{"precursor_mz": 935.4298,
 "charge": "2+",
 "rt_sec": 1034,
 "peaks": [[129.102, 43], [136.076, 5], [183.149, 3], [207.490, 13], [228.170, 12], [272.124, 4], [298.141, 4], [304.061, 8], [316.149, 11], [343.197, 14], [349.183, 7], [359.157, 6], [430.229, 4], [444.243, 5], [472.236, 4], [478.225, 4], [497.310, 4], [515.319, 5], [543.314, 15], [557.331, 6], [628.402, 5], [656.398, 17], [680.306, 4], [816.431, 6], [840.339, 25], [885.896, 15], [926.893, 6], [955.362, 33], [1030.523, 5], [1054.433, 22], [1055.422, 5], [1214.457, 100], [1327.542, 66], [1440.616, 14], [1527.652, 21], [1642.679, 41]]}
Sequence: VKDSLIC[+57.0215]VDC[+57.0215]AMESSR (prob. 99%)
PTMs: carbamidomethylation on C7 and carbamidomethylation on C10
Chemical formula: C74H128N22O28S3
Monoisotopic mass: 1868.8431 Da
Error: +1.1 ppm
Explained intensity: 81%
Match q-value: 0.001
Source protein: Ubl carboxyl-terminal hydrolase 18 (USP18, Q9UMW8)
Order not fixed by the main ion series: A11-M12, S14-R16
Assignments: 228.170 (b2+); 298.141 (int DSL-H2O); 316.149 (int DSL); 343.197 (b3+); 349.183 (y3+); 430.229 (b4+); 444.243 (int KDSL); 478.225 (y4+); 515.319 (a5+); 543.314 (b5+); 628.402 (a6+); 656.398 (b6+); 680.306 (y6+); 816.431 (b7+); 840.339 (y7+); 885.896 (y15++); 955.362 (y8+); 1030.523 (b9+); 1054.433 (y9+); 1214.457 (y10+); 1327.542 (y11+); 1440.616 (y12+); 1527.652 (y13+); 1642.679 (y14+)

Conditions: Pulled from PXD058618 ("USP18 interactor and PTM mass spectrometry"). The sample material stems from Homo sapiens. Experimental condition: strain: HEK293T; material: cells (immunoprecipitate gel band); extract: anti-FLAG immunoprecipitation. Protease for the digest: trypsin. MS2 spectra: HCD, acquired on Q Exactive HF.